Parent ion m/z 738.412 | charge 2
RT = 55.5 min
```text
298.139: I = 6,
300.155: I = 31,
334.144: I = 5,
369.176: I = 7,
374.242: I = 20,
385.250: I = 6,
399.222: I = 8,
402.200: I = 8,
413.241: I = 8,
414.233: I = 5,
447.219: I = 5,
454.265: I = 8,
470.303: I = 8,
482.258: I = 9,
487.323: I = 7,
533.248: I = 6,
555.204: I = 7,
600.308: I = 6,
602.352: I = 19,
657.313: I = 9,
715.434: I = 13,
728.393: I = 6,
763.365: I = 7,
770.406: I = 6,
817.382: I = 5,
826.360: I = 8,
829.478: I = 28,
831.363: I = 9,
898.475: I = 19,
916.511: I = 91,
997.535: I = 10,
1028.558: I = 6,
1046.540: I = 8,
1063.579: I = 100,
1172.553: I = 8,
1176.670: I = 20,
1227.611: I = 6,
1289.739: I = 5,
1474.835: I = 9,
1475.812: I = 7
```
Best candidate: GELLFSNIDLNLK (99%)
Mods: none
Chemical formula: C67H110N16O21
Monoisotopic mass: 1474.8031 Da
Explained intensity: 64%
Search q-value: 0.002
From protein: Probable ATP-binding protein YbiT (D1631_01175, A0A3M7LGC0)
Residues whose order the peaks leave open: G1-E2, N11-K13
Fragment assignments:
b3: 300.155
y3: 374.242
b4: 413.241
y4-NH3: 470.303
y4: 487.323
y5: 602.352
y6: 715.434
y7: 829.478
y8: 916.511
y9: 1063.579
y10: 1176.670
y11: 1289.739
parent: 1475.812

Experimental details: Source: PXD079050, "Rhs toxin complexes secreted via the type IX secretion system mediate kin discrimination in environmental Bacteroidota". The material is from Chryseobacterium nematophagum. The sample: material: culture supernatant (secreted proteins); time: overnight culture; extract: TCA precipitation. Peptides were produced with trypsin as the protease. Spectra from timsTOF HT.